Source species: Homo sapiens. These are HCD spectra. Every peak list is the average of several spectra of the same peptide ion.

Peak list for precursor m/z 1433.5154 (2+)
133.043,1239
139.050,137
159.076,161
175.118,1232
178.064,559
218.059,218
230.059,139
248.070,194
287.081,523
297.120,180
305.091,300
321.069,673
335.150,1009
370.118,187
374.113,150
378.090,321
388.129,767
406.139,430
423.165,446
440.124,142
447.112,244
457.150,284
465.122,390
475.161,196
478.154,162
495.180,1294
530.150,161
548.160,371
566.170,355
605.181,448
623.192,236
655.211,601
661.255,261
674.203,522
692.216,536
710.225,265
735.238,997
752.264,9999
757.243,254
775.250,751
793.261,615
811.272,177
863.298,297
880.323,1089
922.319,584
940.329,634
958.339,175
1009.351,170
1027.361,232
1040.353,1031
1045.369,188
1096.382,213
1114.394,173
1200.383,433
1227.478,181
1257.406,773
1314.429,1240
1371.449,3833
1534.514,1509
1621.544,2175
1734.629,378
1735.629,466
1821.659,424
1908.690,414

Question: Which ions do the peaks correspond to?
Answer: {"immonium C(cam)": 133.043, "b2": 159.076, "y1": 175.118, "internal C[+57.0215]G": 218.059, "internal SC[+57.0215]-H2O": 230.059, "internal SC[+57.0215]": 248.070, "internal GSC[+57.0215]-H2O": 287.081, "internal GSC[+57.0215]": 305.091, "internal C[+57.0215]C[+57.0215]": 321.069, "y2": 335.150, "internal C[+57.0215]C[+57.0215]G": 378.090, "b4-H2O": 388.129, "b4": 406.139, "internal GSC[+57.0215]C[+57.0215]": 465.122, "y3-NH3": 478.154, "y3": 495.180, "b5-H2O": 548.160, "b5": 566.170, "b6-H2O": 605.181, "b6": 623.192, "y4": 655.211, "b7-H2O": 692.216, "b7": 710.225, "y5-NH3": 735.238, "y5": 752.264, "b8-H2O": 793.261, "b8": 811.272, "y6-NH3": 863.298, "y6": 880.323, "b9-H2O": 940.329, "b9": 958.339, "b10-H2O": 1027.361, "y7": 1040.353, "b10": 1045.369, "b11-H2O": 1114.394, "y8": 1200.383, "b12-H2O": 1227.478, "y9": 1257.406, "y10": 1314.429, "y11": 1371.449, "y12": 1534.514, "y13": 1621.544, "y14": 1734.629, "y14 iso1": 1735.629, "y15": 1821.659, "y16": 1908.690}

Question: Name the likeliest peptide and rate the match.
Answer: TGSC[+57.0215]C[+57.0215]GSTFSSLSYGGGC[+57.0215]C[+57.0215]QPC[+57.0215]C[+57.0215]C[+57.0215]R
Chance of being right: 99%

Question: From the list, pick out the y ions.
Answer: y1, y2, y3, y4, y5, y6, y7, y8, y9, y10, y11, y12, y13, y14, y15 and y16.